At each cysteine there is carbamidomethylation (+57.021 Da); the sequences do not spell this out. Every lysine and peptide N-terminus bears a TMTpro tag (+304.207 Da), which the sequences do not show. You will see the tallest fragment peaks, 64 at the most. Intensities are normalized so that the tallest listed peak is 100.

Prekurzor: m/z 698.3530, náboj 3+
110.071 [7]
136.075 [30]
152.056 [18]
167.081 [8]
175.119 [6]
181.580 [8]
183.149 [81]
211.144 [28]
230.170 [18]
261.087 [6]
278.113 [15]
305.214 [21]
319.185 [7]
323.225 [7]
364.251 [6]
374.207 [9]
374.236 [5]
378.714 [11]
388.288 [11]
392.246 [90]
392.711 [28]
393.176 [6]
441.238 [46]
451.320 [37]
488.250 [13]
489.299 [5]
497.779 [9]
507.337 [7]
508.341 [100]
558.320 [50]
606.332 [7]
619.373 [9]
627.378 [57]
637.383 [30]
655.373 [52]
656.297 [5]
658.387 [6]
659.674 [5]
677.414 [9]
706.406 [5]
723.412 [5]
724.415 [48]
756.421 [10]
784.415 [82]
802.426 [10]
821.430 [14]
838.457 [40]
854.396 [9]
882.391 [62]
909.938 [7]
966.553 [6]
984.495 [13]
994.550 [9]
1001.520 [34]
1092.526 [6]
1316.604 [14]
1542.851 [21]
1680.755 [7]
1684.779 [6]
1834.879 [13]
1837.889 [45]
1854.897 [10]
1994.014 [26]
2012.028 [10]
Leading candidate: SPS[+79.9663]PEPIYNSEGK (0.99)
Elemental formula: C77[13C]14H144N17[15N]4O32P
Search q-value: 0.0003
From protein: Splicing factor 1 (Sf1, Q64213)
Protein's organism: Mus musculus
Residues whose order the peaks leave open: P4-E5, P6-I7
Assignments:
110.071 [7] [?]
136.075 [30] [imm Y]
152.056 [18] [?]
167.081 [8] [?]
175.119 [6] [?]
181.580 [8] [?]
183.149 [81] [internal PI-CO]
211.144 [28] [internal PI]
230.170 [18] [?]
261.087 [6] [?]
278.113 [15] [internal YN]
305.214 [21] [cleaved tag]
319.185 [7] [?]
323.225 [7] [?]
364.251 [6] [a1+]
374.207 [9] [internal PIY]
374.236 [5] [?]
378.714 [11] [?]
388.288 [11] [?]
392.246 [90] [b1+]
392.711 [28] [?]
393.176 [6] [?]
441.238 [46] [?]
451.320 [37] [y1+]
488.250 [13] [internal PIYN]
489.299 [5] [b2+]
497.779 [9] [?]
507.337 [7] [?]
508.341 [100] [y2+]
558.320 [50] [b3-H3PO4+]
606.332 [7] [y8++]
619.373 [9] [y3-H2O+]
627.378 [57] [?]
637.383 [30] [y3+]
655.373 [52] [b4-H3PO4+]
656.297 [5] [b3+]
658.387 [6] [?]
659.674 [5] [?]
677.414 [9] [?]
706.406 [5] [y4-H2O+]
723.412 [5] [?]
724.415 [48] [y4+]
756.421 [10] [?]
784.415 [82] [b5-H3PO4+]
802.426 [10] [?]
821.430 [14] [y5-NH3+]
838.457 [40] [y5+]
854.396 [9] [a5+]
882.391 [62] [b5+]
909.938 [7] [?]
966.553 [6] [?]
984.495 [13] [y6-NH3+]
994.550 [9] [b7-H3PO4+]
1001.520 [34] [y6+]
1092.526 [6] [b7+]
1316.604 [14] [?]
1542.851 [21] [?]
1680.755 [7] [?]
1684.779 [6] [y12-NH3+]
1834.879 [13] [?]
1837.889 [45] [?]
1854.897 [10] [?]
1994.014 [26] [?]
2012.028 [10] [?]

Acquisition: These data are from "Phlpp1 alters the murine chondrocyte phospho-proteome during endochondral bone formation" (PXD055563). Source organism: Mus musculus. Sample conditions: material: chondrocytes; extract: phosphopeptide enriched (Fe-NTA); fraction: 02. Proteolytic enzyme: trypsin. The experiment used Orbitrap Fusion Lumos as its mass spectrometer.